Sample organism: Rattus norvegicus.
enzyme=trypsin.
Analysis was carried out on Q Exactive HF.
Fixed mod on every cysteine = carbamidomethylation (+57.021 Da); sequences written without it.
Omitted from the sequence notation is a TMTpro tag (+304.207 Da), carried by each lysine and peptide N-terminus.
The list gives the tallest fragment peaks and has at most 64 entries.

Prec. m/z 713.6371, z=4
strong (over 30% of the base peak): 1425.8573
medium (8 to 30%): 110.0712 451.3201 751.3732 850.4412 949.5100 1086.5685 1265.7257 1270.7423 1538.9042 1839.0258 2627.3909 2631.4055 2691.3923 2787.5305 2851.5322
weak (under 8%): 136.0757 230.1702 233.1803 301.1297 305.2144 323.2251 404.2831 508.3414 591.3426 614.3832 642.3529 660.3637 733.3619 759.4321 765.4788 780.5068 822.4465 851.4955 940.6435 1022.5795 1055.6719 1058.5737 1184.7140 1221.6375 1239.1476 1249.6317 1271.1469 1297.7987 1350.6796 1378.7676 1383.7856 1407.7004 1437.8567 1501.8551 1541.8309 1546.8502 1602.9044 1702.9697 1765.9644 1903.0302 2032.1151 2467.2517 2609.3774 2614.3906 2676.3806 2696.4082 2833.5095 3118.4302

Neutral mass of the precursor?
M = (m/z − 1.00728) × 4 = 2850.519 Da.

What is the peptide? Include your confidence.
GQTCVVHYTGM[+15.9949]LEDGKK - firm, 99%

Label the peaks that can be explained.
Imm-H 110.0712; Imm-Y 136.0757; whole tag 305.2144; y1 451.3201; b3 591.3426; b4-18 733.3619; b4 751.3732; a5 822.4465; b5 850.4412; y3 940.6435; b6 949.5100; y4 1055.6719; a7 1058.5737; b7 1086.5685; y5 1184.7140; a8 1221.6375; b8 1249.6317; y6 1297.7987; b9 1350.6796; b10 1407.7004; y8-64 1437.8567; y8 1501.8551; y9-64 1538.9042; y9 1602.9044; y10 1765.9644; y11-64 1839.0258; y11 1903.0302; p 2851.5322

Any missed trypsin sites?
The count is 1, after K16.

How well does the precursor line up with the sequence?
The calculated m/z is 713.6370, so the error is +0.1 ppm.

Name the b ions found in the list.
b3, b4, b5, b6, b7, b8, b9 and b10.

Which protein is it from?
Peptidyl-prolyl cis-trans isomerase FKBP1A (Fkbp1a, Q62658), residues 20 to 36.